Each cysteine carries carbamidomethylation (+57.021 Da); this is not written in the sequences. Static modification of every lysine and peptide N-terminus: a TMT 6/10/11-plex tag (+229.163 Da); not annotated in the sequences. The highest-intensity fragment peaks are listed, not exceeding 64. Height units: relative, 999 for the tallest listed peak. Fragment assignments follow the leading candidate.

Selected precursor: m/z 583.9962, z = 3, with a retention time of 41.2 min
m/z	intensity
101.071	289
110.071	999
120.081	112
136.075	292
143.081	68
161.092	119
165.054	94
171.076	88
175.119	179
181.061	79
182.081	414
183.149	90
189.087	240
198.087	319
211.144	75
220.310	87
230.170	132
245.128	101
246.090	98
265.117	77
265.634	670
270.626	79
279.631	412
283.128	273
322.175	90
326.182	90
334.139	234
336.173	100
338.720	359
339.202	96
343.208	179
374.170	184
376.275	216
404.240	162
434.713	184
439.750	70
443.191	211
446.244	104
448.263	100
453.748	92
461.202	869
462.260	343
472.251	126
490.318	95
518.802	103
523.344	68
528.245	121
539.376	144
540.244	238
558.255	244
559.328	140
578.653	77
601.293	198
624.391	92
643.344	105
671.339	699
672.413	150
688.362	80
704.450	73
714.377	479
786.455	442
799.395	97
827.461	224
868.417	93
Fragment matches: 175.119 (y1 +R), 343.208 (y3 +PA), 472.251 (y4 +E), 601.293 (y5 +E), 714.377 (y6 +I), 827.461 (y7 +L), 446.244 (b2 +TD), 559.328 (b3 +L), 672.413 (b4 +I), 786.455 (b5 +N), 462.260 (b6++ +H), 518.802 (b7++ +L), 326.182 (y3-NH3), 453.748 (b6-NH3++), 110.071 (imm(H)), 230.170 (whole tag)
Proposed sequence: TDLINHLIEEPAR [99%]
Modifications: only the fixed ones; Share of listed intensity explained: 30%; Protein: CBS domain-containing protein (DQK91_06255, A0A6P1ZJS4); Species: Oceanidesulfovibrio marinus; Residues whose order the peaks leave open: T1-D2, P11-A12

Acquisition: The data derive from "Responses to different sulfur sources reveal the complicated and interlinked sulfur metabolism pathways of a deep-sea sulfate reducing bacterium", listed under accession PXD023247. The sample is from Oceanidesulfovibrio marinus. Sample details: run type: fraction series; strain: CS1; material: cells. The protein sample was treated with trypsin for digestion. Setup: Q Exactive Plus, HCD.